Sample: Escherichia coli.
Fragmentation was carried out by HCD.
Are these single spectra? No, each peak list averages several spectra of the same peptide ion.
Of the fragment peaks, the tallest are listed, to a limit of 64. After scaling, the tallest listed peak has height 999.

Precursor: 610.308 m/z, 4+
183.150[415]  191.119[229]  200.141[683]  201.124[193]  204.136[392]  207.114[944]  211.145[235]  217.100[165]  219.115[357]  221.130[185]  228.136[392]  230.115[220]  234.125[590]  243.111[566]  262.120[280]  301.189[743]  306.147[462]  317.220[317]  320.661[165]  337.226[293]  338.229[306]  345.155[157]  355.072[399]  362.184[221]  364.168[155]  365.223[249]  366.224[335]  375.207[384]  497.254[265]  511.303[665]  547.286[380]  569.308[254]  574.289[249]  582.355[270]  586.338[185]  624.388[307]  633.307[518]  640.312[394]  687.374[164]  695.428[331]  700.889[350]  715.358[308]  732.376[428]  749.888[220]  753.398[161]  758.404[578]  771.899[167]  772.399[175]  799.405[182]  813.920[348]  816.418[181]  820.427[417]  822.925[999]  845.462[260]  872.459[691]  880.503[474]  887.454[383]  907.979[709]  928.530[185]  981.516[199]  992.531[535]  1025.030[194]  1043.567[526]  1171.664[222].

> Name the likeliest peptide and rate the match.
GANFSFAVEDTQKYGQAIGHIGK (prob. 99%)

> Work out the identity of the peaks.
y2 +GK (204.14), y3 +I (317.22), y5 +GH (511.30), y6 +I (624.39), y7 +A (695.43), y9 +GQ (880.50), y10 +Y (1043.57), y11 +K (1171.66), y11++ (586.34), y13++ +TQ (700.89), y14++ +D (758.40), y15++ +E (822.93), y16++ +V (872.46), y17++ +A (907.98), y18++ +F (981.52), y19++ +S (1025.03), b3 +GAN (243.11), y14-NH3++ (749.89), y15-H2O++ (813.92), SFA internal (306.15)

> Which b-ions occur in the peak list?
b3.